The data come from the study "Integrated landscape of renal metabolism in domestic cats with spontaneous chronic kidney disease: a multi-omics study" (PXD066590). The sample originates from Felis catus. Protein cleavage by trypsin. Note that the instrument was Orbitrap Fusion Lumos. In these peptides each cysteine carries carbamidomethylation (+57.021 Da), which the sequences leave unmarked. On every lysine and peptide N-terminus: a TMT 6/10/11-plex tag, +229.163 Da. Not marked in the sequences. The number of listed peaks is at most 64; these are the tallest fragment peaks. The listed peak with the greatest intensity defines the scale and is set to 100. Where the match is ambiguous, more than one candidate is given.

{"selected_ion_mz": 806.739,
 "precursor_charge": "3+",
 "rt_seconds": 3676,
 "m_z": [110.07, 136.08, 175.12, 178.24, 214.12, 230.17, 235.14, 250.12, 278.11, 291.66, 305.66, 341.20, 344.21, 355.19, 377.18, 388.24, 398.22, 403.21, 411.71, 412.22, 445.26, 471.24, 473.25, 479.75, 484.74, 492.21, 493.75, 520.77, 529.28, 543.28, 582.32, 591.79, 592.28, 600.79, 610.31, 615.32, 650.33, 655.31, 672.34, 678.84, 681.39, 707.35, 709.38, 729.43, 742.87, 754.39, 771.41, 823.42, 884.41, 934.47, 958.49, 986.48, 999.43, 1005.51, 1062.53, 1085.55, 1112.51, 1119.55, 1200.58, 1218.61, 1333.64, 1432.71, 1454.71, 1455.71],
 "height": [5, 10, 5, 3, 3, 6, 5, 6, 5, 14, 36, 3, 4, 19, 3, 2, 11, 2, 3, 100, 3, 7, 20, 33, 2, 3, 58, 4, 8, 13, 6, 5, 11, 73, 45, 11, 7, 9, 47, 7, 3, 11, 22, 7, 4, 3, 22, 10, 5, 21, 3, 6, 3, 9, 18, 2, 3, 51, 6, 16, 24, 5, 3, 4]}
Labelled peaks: 110.07 immonium H, 136.08 immonium Y, 175.12 y1, 214.12 int VN, 230.17 whole tag, 250.12 int NY-CO, 278.11 int NY, 305.66 b3(2+), 344.21 b1, 355.19 b4(2+), 377.18 int VNY, 403.21 b5-H2O(2+), 412.22 b5(2+), 445.26 a2, 473.25 b2, 484.74 b6-H2O(2+), 492.21 int NYVD, 493.75 b6(2+), 543.28 b7(2+), 582.32 a3, 591.79 b8-H2O(2+), 592.28 b8-NH3(2+), 600.79 b8(2+), 610.31 b3, 615.32 y5, 650.33 b9(2+), 655.31 y6-NH3, 672.34 y6, 678.84 b10(2+), 681.39 a4, 707.35 b11(2+), 709.38 b4, 742.87 b12(2+), 754.39 y7-NH3, 771.41 y7, 823.42 b5, 934.47 y8, 958.49 a6, 986.48 b6, 1005.51 y9, 1062.53 y10, 1085.55 b7, 1119.55 y11, 1200.58 b8, 1218.61 y12, 1333.64 y13, 1432.71 y14
Proposed peptide: NEHVNYVDVGGAYVGPTQNR (confidence 99%)
PTMs: only the fixed ones
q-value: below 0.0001
Organism: Felis catus